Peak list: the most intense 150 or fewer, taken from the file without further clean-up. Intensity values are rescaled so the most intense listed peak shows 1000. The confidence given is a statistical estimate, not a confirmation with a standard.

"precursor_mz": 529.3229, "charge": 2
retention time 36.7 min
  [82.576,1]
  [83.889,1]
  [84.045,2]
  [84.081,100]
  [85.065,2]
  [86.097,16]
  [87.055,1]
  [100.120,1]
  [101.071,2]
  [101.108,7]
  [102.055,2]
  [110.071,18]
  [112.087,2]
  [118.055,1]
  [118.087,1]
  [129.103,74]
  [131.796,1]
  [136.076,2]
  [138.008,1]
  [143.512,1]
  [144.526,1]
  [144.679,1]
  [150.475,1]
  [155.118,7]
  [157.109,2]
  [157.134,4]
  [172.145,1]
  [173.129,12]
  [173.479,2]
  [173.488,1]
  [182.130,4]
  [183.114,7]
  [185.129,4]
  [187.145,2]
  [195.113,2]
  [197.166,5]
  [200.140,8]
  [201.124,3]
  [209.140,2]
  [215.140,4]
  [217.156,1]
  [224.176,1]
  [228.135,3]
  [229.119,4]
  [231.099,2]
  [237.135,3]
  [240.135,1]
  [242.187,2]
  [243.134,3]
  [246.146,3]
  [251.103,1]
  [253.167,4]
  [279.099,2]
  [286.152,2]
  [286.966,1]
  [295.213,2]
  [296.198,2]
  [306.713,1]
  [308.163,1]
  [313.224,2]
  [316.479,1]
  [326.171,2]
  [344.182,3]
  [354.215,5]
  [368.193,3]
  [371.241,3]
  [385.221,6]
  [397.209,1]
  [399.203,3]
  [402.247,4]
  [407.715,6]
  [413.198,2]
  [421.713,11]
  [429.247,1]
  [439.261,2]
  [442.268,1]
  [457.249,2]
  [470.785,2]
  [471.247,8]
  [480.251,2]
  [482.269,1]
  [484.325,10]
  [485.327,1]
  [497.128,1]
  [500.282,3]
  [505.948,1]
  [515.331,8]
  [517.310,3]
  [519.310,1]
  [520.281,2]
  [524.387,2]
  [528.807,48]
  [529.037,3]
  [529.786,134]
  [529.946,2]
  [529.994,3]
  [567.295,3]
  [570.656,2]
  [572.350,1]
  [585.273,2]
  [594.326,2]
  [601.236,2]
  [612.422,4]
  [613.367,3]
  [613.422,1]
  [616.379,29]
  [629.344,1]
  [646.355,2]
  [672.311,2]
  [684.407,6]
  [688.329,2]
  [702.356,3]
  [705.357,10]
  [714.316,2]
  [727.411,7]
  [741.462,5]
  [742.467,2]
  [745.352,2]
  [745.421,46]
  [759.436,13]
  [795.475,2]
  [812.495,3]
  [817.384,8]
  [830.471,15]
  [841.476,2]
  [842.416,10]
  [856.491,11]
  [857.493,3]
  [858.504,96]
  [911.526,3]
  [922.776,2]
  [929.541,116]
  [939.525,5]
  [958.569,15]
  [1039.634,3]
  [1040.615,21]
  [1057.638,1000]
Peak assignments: 1057.64 precursor+, 929.54 y8+, 84.08 imm K-NH3, 858.50 y7+, 745.42 y6+, 616.38 y5+, 86.10 imm L/I, 515.33 y4+, 200.14 b2+, 183.11 b2-NH3+, 101.11 a1+, 727.41 y6-H2O+, 385.22 y3-NH3+, 402.25 y3+, 182.13 b2-H2O+, 229.12 y2-NH3+, 812.50 b7+, 228.14 y2-H2O+, 911.53 y8-H2O+, 246.15 y2+, 295.21 b3-H2O+, 313.22 b3+, 470.79 b8++, 84.05 imm E-H2O, 102.06 imm E, 841.48 y7-NH3+, 296.20 b3-NH3+, 101.07 imm Q, 112.09 imm R-NH3, 795.48 b7-NH3+, 118.09 y1+, 442.27 b4+, 172.15 a2+
Best candidate: KALETLRQV - high
Chemical formula: C46H84N14O14
Calculated monoisotopic mass: 1056.6291 Da
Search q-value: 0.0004
Protein: DNA repair protein RAD50 (RAD50, Q92878)
Observed mass: 1056.631 Da
Likely also present: KLDYGQHVV, 2+, precursor 529.79. Ions: 217.16 y2+, 242.19 b2+, 354.22 y3+, 482.27 y4+, 702.36 y6+, 705.36 b6+, 817.38 y7+, 842.42 b7+

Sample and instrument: The specimen is from Homo sapiens. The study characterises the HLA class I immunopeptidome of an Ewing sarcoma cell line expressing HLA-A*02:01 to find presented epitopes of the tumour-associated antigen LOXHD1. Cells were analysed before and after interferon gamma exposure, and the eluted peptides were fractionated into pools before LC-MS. Experimental condition: run type: fraction series; strain: SK-N-MC expressing HLA-A*02:01; material: cells; health: Ewing sarcoma; treatment: untreated; extract: HLA class I peptides (bb7.2 immunoprecipitation); fraction: 5. Protease treatment was omitted before the peptides were measured. Data acquired on Orbitrap Fusion.